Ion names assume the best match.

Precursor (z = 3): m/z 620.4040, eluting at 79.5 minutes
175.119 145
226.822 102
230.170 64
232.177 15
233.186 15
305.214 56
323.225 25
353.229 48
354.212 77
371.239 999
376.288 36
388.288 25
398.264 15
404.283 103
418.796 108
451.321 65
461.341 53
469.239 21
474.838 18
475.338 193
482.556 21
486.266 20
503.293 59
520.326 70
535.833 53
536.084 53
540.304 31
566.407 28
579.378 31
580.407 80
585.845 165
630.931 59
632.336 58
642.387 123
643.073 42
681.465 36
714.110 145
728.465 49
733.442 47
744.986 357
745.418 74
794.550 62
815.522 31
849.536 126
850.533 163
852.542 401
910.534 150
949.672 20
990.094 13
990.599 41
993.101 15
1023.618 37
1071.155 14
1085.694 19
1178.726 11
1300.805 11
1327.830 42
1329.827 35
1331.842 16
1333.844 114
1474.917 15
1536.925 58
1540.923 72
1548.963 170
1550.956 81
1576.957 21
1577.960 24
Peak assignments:
y1 +R	175.119
y3 +PV	371.239
y4 +D	486.266
y8	910.534
y9 +L	1023.618
y10(2+) +K[TMTpro]	728.465
b1 +[TMTpro]-V	404.283
b2(2+) +K[TMTpro]	418.796
b3 +L	949.672
b3(2+)	475.338
b5(2+) +PL	580.407
b6(2+) +T	630.931
b8(2+) +LD	744.986
y3-H2O	353.229
y3-NH3	354.212
y4-NH3	469.239
a1	376.288
internal PLTLD	540.304
cleaved tag	305.214
Leading candidate: [TMTpro]-VK[TMTpro]LPLTLDPVR
Probability correct: 0.99
Runners-up: none
Modified residues: a TMTpro tag on the N-terminus and a TMTpro tag on K2; Theoretical neutral mass: 1858.1901 Da; Mass error: +0.0 ppm; Intensity explained: 47%; Neutral mass: 1858.190 Da

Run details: Protein digestion was performed with trypsin. MS used: Orbitrap Fusion Lumos.